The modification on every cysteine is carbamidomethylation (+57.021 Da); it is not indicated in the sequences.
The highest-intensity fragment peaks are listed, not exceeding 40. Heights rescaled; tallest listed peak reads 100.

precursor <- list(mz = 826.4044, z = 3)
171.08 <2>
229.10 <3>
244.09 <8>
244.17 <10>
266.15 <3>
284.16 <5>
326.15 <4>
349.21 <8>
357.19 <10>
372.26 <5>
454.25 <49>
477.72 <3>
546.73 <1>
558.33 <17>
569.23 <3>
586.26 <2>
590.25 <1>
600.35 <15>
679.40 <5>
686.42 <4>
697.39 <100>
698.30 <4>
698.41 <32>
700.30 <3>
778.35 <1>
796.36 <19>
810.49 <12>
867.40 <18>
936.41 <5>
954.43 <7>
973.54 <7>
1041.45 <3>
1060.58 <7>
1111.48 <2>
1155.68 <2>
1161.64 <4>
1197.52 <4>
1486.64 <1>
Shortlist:
1. DQTSHQVASSSSTTSYLPPMKPK (high)
Monoisotopic mass: 2476.1904 Da
Precursor mass error: +0.4 ppm
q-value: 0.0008
Neutral mass: 2476.191 Da
Residues whose order the peaks leave open: D1-Q2, T3-H5, Q6-V7, S11-T13, P19-M20, P22-K23
Interpreted peaks:
244.09 b2
244.17 y2
326.15 internal-PPM
349.21 y6^2+
357.19 internal-PMK
372.26 y3
454.25 internal-PPMK
477.72 b9^2+
569.23 b5
600.35 y5
700.30 b14-18^2+
778.35 b7-18
796.36 b7
810.49 y7
867.40 b8
936.41 b9-18
954.43 b9
973.54 y8
1041.45 b10
1060.58 y9
1111.48 b11-17
1161.64 y10
1197.52 b12-18
1486.64 b15-18

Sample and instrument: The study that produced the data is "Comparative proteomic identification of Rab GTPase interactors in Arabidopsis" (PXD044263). Derived from Arabidopsis thaliana. Conditions of this sample: strain: Col-0; material: roots; treatment: naphthyl acetic acid; dose: 5 µM; time: 3 days after treatment (17 days growth); medium: 0.3x Murashige and Skoog, 1% sucrose, liquid; extract: anti-GFP co-immunoprecipitation of crosslinked microsomes. Digestion protease: trypsin. The instrument used was Q Exactive.